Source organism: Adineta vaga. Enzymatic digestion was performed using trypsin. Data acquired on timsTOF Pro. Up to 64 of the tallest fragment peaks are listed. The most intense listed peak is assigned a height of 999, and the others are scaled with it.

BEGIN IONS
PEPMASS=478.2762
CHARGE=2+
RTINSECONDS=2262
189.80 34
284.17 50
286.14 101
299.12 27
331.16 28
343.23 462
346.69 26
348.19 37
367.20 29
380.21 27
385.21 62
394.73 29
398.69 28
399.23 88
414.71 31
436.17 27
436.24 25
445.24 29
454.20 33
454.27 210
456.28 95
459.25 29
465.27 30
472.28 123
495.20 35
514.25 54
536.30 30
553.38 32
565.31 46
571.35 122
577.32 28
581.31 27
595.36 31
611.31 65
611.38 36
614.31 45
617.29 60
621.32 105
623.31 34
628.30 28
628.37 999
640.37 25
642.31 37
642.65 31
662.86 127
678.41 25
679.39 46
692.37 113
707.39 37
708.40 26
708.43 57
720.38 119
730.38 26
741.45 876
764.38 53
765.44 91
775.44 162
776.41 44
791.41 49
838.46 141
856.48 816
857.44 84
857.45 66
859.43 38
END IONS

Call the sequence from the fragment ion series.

Converting the precursor at m/z 478.2762 (2+) to neutral mass gives 954.538 Da.

y series, read from the C-terminus, starting from water plus a proton (19.018):
y? 343.23: +324.21 = an unassigned stretch
y? 472.28: +129.05 = E
y? 571.35: +99.07 = V
y? 628.37: +57.02 = G
y? 741.45: +113.08 = L/I
y? 856.48: +115.03 = D
MH+ exceeds the last y ion by 99.07, corresponding to V

That gives VDLGVE(324.21 Da); these steps do not settle the rest. Leu and Ile weigh the same, so both are written L.

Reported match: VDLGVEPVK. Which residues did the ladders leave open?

The gap of 324.21 is PVK, calculated 324.216.
Whole peptide: calculated 954.539 Da, measured 954.538.

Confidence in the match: 99%
Ion assignments:
y3+: 343.23
y4+: 472.28
y5+: 571.35
y6+: 628.37
y7+: 741.45
y8+: 856.48
b4+: 385.21
y4-H2O+: 454.27
y8-H2O+: 838.46
b4-H2O+: 367.20
internal DLG: 286.14